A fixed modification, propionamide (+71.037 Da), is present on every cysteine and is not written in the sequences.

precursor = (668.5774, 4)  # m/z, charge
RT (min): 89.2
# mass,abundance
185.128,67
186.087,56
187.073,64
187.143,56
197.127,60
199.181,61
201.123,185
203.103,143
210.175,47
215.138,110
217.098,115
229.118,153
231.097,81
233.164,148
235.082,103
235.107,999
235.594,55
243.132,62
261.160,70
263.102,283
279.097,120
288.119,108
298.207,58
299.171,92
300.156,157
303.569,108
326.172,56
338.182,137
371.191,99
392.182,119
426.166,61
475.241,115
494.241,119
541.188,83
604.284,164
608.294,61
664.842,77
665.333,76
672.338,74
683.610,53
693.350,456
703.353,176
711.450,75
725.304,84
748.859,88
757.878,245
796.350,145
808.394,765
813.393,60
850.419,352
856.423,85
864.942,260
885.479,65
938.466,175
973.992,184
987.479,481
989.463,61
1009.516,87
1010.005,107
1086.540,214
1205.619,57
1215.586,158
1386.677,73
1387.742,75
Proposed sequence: DFYDLAAFITEGLEVHFVEHYR
Confidence: almost certain
Modifications: none
Calculated monoisotopic mass: 2670.2755 Da
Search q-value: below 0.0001
Protein's organism: Bos taurus
Observed mass: 2670.280 Da
Assignments:
235.107 → a2
808.394 → y13^2+
987.479 → y7
693.350 → y11^2+
850.419 → y6
263.102 → b2
864.942 → y14^2+
757.878 → y12^2+
1086.540 → y8
201.123 → internal-DL-28
973.992 → y16^2+
703.353 → y5
938.466 → y15^2+
604.284 → y4
1215.586 → y9
300.156 → internal-DLA
229.118 → internal-DL
233.164 → internal-FI-28
796.350 → b7
203.103 → internal-TE-28
338.182 → y2
279.097 → internal-YD
494.241 → y7^2+
392.182 → internal-YDL
475.241 → y3
215.138 → internal-IT
288.119 → internal-TEG
371.191 → internal-DLAA
748.859 → y12-18^2+
1009.516 → y17^2+
856.423 → y14-17^2+
725.304 → b6
541.188 → b4
231.097 → internal-TE
664.842 → y10^2+
261.160 → internal-FI
185.128 → internal-LA
187.073 → internal-EG
243.132 → internal-LE
608.294 → y9^2+
426.166 → b3
197.127 → internal-IT-18
187.143 → internal-IT-28

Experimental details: The biological material was derived from Bos taurus. Sample details: strain: German Holstein; material: kidney cortex and medulla; medium: total mixed ration, 15% crude protein. The protease used was trypsin. The instrument used was Q Exactive HF.